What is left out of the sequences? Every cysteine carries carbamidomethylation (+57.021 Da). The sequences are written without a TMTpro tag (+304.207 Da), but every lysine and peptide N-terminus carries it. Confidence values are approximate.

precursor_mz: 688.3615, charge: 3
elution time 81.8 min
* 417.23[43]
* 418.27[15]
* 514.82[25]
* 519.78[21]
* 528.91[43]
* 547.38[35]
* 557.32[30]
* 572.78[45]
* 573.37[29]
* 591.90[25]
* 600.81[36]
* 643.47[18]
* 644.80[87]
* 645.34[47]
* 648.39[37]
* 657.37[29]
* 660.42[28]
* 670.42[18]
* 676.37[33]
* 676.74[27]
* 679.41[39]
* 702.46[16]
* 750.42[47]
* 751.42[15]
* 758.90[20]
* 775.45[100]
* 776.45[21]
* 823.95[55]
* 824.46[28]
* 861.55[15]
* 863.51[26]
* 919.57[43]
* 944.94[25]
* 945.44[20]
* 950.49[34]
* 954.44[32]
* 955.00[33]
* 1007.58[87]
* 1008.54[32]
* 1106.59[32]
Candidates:
1. LELN(deam)GSHGSLAFDLER, 99%
Modifications: deamidation on N4 | Formula: C84[13C]7H144N22[15N]2O30 | Calculated monoisotopic mass: 2062.0656 Da | Explained intensity: 66% | Backbone bonds with an ion: 11 of 15 | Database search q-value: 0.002 | Protein match: Oxidoreductase (KY5_6929, A0A291QK96) | Position in protein: 297-312 | Measured neutral mass: 2062.063 Da | Order taken from the database: L1-E2, G5-S6, F12-D13, L14-E15
Labelled peaks:
417.23 → y3
528.91 → b7²⁺
547.38 → b2
557.32 → b8²⁺
572.78 → y10²⁺
591.90 → b9-H2O²⁺
600.81 → b9²⁺
643.47 → b3-NH3
644.80 → y12²⁺
657.37 → b10²⁺
660.42 → b3
679.41 → y5
702.46 → y13²⁺
750.42 → y6
751.42 → y6 M+1
758.90 → y14²⁺
775.45 → b4
776.45 → b4 M+1
863.51 → y7
919.57 → b6
944.94 → b15²⁺
950.49 → y8
1007.58 → y9
1008.54 → y9 M+1

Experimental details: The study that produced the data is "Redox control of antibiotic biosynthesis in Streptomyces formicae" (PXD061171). organism=Streptomyces formicae. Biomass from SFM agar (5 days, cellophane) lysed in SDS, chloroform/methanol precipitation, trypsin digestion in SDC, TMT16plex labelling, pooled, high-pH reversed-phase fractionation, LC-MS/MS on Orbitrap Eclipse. Conditions of this sample: material: whole-cell biomass; medium: SFM agar; time: 5 days growth. Proteins were digested with trypsin. Fragmentation was carried out by CID, with Orbitrap Eclipse as the instrument. MS2 resolution: low (0.5 m/z tolerance).